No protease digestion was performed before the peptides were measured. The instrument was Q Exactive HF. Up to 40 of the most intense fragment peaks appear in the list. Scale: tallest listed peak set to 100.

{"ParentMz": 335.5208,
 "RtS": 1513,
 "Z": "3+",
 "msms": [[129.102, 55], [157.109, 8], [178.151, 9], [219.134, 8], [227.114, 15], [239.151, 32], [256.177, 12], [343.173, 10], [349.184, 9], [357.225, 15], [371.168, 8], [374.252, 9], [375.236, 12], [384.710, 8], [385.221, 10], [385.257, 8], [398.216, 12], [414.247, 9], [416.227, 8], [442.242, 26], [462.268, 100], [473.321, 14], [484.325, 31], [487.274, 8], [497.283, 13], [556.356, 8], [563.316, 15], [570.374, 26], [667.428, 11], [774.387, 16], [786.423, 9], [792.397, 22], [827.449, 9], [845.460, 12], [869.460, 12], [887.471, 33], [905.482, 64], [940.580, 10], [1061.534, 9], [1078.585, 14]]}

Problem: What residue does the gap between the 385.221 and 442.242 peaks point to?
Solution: The difference is 57.021, which corresponds to glycine (G), residue mass 57.021.

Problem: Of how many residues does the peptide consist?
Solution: Number of residues: 9.

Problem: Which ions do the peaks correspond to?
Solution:
y(2)+ 219.134
y(3)+ 375.236
y(4)+ 462.268
y(5)+ 563.316
y(8)+ 905.482
b(2)+ 256.177
b(3)+ 385.221
b(4)+ 442.242
b(7)+ 786.423
y(8)-H2O+ 887.471
b(2)-NH3+ 239.151
b(7)-H2O++ 384.710
a(3)+ 357.225
a(4)+ 414.247
int(REG) 343.173

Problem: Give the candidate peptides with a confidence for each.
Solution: VREGTSRSL
Confidence: 99%

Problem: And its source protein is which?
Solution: Receptor expression-enhancing protein 4 (REEP4, Q9H6H4), residues 234 to 242.